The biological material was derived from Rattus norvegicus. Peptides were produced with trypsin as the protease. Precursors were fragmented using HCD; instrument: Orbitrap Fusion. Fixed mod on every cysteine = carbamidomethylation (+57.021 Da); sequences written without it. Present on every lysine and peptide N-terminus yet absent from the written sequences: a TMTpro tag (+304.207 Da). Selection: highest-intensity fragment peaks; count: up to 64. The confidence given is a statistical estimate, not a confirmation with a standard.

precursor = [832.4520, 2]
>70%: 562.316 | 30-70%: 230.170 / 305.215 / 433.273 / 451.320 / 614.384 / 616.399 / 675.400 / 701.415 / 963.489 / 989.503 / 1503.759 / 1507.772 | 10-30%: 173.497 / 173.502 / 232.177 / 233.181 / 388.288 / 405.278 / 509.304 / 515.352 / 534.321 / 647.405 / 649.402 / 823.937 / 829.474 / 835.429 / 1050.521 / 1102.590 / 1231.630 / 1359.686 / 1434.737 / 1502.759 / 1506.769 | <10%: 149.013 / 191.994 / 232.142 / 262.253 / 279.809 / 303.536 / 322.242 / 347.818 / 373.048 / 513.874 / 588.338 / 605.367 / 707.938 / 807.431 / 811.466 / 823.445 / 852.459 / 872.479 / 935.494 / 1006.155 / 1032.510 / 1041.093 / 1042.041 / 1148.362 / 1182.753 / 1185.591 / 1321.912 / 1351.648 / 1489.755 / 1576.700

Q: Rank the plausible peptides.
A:
1) QEICQSYK (high, 99%)

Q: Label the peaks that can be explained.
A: 451.32 -> y1, 614.38 -> y2, 701.42 -> y3, 829.47 -> y4, 989.50 -> y5, 1102.59 -> y6, 1231.63 -> y7, 433.27 -> b1, 562.32 -> b2, 675.40 -> b3, 835.43 -> b4, 963.49 -> b5, 1050.52 -> b6, 811.47 -> y4-H2O, 1032.51 -> b6-H2O, 405.28 -> a1, 534.32 -> a2, 647.41 -> a3, 807.43 -> a4, 935.49 -> a5, 823.45 -> precursor-H2O^2, 823.94 -> precursor-NH3^2, 305.22 -> whole tag

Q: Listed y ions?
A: y1, y2, y3, y4, y5, y6 and y7.

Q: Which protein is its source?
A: Annexin A6 (Anxa6, P48037), residues 56 to 63 (other genes whose proteins hold it: 1).

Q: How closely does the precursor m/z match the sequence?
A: Error -0.1 ppm vs. calculated m/z 832.4521.